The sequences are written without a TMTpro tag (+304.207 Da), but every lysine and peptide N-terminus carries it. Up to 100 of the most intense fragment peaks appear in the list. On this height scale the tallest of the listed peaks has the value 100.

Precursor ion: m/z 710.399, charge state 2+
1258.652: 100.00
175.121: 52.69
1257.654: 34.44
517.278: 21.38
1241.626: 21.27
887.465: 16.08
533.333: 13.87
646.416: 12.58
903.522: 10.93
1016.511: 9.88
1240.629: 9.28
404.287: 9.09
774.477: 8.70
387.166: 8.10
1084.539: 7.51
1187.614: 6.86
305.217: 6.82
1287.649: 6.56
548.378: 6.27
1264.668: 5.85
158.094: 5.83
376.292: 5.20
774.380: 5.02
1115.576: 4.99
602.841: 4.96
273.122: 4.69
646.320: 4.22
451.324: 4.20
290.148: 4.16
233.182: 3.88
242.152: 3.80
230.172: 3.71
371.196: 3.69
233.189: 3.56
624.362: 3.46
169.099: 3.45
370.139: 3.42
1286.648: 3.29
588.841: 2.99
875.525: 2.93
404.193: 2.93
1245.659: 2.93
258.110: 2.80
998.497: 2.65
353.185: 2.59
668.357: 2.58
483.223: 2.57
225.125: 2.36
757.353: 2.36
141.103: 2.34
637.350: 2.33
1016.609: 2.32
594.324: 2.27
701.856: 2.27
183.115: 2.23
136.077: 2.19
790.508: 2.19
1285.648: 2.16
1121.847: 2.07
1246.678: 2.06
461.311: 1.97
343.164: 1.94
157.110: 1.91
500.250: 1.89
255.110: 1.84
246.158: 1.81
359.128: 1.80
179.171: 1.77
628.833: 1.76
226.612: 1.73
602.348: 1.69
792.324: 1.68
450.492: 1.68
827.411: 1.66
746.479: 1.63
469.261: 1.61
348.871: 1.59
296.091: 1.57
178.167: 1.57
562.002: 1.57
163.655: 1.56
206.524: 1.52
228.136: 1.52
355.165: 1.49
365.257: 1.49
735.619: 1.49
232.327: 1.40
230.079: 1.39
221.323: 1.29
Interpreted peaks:
y1 +R	175.121
y2 +D	290.148
y3 +N	404.193
y4 +L	517.278
y5 +E	646.320
y6 +Q	774.380
y7 +L	887.465
y8 +E	1016.511
b1 +V	404.287
b2 +E	533.333
b3 +L	646.416
b4 +Q	774.477
b5 +E	903.522
b6 +L	1016.609
y1-H2O	157.110
y1-NH3	158.094
y2-NH3	273.122
y3-NH3	387.166
y4-NH3	500.250
y6-NH3	757.353
y8-H2O	998.497
a1	376.292
a4	746.479
a5	875.525
internal-LND	343.164
internal-ELQ-H2O	353.185
internal-ELQ	371.196
cleaved tag	305.217
Match: VELQELNDR (0.99)
Mods: only the fixed ones; Elemental formula: C54[13C]7H103N15[15N]2O21; Theoretical neutral mass: 1418.7690 Da; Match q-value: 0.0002; Order not fixed by the main ion series: none

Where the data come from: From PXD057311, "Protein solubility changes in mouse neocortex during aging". The analysed material came from Mus musculus. Recorded for this sample: run type: fraction series; material: neocortex; fraction: basic pH fraction 42. Digestion protease: trypsin. MS/MS on Orbitrap Exploris 480, fragmentation by HCD.